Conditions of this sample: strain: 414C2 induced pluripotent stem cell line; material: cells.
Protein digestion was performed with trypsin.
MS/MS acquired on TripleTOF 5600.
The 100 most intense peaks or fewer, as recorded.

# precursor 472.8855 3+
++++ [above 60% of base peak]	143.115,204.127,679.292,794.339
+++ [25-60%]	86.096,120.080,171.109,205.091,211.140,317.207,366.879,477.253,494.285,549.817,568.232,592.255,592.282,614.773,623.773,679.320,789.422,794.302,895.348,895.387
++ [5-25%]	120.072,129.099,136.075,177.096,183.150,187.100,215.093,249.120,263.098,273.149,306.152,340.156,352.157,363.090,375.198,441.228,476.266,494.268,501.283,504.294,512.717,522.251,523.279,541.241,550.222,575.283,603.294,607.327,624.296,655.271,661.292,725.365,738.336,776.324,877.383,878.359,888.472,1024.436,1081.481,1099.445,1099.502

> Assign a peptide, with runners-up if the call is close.
GIFGFTDSDC[+57.0215]IGK
Confidence: 99%
Also possible: none found

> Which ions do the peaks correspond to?
y_4 477.253; y_5 592.282; y_6 679.320; y_6 2+ 340.156; y_7 794.339; y_8 895.387; y_11 2+ 623.773; b_4 375.198; b_7 738.336; y_6-H2O 661.292; y_7-H2O 776.324; y_8-H2O 877.383; y_8-NH3 878.359; y_9-H2O 1024.436; y_9-H2O 2+ 512.717; y_10-H2O 1081.481; y_10-H2O 2+ 541.241; y_11-H2O 2+ 614.773; a_2 143.115; L/I immonium 86.096; F immonium 120.080

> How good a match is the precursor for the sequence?
The m/z should be 472.8870 in theory, so the error is -3.1 ppm.